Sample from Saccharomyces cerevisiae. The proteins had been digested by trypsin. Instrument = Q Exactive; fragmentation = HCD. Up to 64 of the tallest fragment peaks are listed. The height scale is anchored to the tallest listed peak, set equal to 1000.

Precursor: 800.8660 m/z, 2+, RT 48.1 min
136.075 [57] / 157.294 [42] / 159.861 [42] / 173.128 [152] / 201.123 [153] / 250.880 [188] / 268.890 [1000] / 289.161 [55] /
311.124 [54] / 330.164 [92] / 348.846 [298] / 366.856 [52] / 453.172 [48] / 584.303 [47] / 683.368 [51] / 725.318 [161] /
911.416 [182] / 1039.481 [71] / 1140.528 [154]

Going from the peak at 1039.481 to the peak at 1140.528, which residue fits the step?
A gap of 101.047 fits threonine (T), residue mass 101.048.

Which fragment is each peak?
289.16 [y2], 725.32 [y6], 911.42 [y8], 1039.48 [y9], 1140.53 [y10], 201.12 [b2], 330.16 [b3], 173.13 [a2]

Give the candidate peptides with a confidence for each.
SLEMTQSVSFSDNR
Reliability: 99%

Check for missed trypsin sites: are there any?
No site was missed.